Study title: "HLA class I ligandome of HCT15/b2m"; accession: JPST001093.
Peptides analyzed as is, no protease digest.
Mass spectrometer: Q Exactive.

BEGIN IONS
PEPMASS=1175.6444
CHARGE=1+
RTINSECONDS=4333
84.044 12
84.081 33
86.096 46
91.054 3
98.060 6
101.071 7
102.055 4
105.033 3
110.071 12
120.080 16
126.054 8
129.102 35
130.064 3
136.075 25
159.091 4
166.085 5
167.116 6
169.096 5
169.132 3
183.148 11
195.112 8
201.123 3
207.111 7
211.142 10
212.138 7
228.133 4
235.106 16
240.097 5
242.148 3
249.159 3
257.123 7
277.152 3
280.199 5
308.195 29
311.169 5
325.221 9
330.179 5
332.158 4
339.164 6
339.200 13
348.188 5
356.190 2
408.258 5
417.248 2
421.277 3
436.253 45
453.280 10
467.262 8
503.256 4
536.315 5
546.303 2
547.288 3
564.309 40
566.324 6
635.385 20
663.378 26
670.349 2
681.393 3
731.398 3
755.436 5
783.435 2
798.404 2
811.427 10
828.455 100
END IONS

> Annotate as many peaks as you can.
84.04 [immonium Q-NH3] | 86.10 [immonium L/I] | 101.07 [immonium Q] | 120.08 [immonium F] | 136.08 [immonium Y] | 166.09 [y1] | 207.11 [a2] | 235.11 [b2] | 308.20 [internal LPP] | 339.20 [internal PLQ] | 348.19 [b3] | 356.19 [internal QQV] | 421.28 [internal LPPL] | 436.25 [internal PPLQ] | 503.26 [y4-H2O] | 564.31 [internal PPLQQ] | 566.32 [internal PLQQV] | 663.38 [internal PPLQQV] | 731.40 [y6] | 755.44 [a7] | 783.44 [b7] | 811.43 [y7-NH3] | 828.46 [y7]

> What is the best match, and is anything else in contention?
AYLPPLQQVF, confident, 99%

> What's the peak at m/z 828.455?
m/z: 828.455 | Ion: y7 | Description: the last 7 residues (PPLQQVF), charge 1+

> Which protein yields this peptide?
Protein argonaute-1 (AGO1, Q9UL18), residues 12 to 21.

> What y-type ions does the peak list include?
y1, y6 and y7.

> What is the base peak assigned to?
The peak at m/z 828.455 is y7: the last 7 residues (PPLQQVF), charge 1+.